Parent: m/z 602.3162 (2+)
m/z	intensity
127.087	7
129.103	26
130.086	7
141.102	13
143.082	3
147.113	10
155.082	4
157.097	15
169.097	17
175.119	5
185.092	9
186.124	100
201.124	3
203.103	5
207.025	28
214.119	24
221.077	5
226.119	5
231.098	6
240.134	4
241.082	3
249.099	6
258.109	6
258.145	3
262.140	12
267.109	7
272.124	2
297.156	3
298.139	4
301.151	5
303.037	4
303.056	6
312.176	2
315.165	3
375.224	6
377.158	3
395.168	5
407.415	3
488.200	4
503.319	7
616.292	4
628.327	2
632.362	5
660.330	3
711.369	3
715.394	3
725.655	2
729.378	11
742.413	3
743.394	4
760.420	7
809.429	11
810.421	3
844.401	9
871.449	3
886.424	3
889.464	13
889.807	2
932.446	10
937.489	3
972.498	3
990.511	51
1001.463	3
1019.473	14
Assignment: NVTEQEKIDK (high, 99%)
Formula: C50H86N14O20
Bond coverage: 8 of 9
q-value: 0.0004
From protein: Alpha-enolase (ENO1, P06733)
Taxon: Homo sapiens
Residues whose order the peaks leave open: N1-V2
Identified fragments:
147.113  y1+
262.140  y2+
375.224  y3+
503.319  y4+
632.362  y5+
760.420  y6+
889.464  y7+
990.511  y8+
214.119  b2+
315.165  b3+
129.103  y1-H2O+
130.086  y1-NH3+
742.413  y6-H2O+
743.394  y6-NH3+
871.449  y7-H2O+
972.498  y8-H2O+
297.156  b3-H2O+
298.139  b3-NH3+
186.124  a2+
201.124  internal VT
203.103  internal TE-CO
231.098  internal TE
240.134  internal EK-H2O
258.109  internal EQ
258.145  internal EK
488.200  internal TEQE

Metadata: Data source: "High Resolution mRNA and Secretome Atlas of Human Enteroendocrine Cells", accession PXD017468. The sample comes from Homo sapiens. Sample conditions: material: organoid conditioned medium; treatment: forskolin; dose: 10 µM; time: 24 h secretion after 5 days differentiation; extract: 10 kDa filtrate, endogenous peptides. Proteins were cut into peptides with trypsin. Recorded with HCD fragmentation (instrument: Q Exactive HF).